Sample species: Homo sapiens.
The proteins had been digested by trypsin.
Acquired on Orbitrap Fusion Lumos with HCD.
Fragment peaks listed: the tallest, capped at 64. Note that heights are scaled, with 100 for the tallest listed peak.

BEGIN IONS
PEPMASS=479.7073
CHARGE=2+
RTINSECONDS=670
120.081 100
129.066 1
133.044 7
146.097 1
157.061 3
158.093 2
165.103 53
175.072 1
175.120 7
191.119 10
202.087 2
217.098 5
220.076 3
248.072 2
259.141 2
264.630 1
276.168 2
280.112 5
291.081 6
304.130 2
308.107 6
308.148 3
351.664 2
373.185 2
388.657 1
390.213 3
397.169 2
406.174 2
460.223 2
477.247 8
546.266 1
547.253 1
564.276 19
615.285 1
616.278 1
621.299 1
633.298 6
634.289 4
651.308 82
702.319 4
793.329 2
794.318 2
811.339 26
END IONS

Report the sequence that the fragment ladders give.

Precursor record: m/z 479.7073 | charge 2+ | neutral mass 957.400 Da.

Reading from the C-terminal end, the y series starts at water plus a proton (19.018):
y1 175.120: +156.102 = R
y2 276.168: +101.048 = T
y3 390.213: +114.045 = N
y4 477.247: +87.034 = S
y5 564.276: +87.029 = S
y6 651.308: +87.032 = S
y7 811.339: +160.031 = C(+57.02)
Gap between the last y ion and the whole peptide (MH+): 147.07 = F

Matched to FC(cam)SSSNTR, 957.397 Da calc.

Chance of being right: 0.99
Peak labels:
mz,ion
175.12,y1
276.17,y2
390.21,y3
477.25,y4
564.28,y5
651.31,y6
811.34,y7
406.17,y7^2+
308.11,b2
158.09,y1-NH3
259.14,y2-NH3
373.19,y3-NH3
546.27,y5-H2O
547.25,y5-NH3
633.30,y6-H2O
793.33,y7-H2O
794.32,y7-NH3
397.17,y7-H2O^2+
280.11,a2
157.06,int. SS-H2O
175.07,int. SS
220.08,int. C(cam)S-CO
248.07,int. C(cam)S
120.08,immonium F
133.04,immonium C(cam)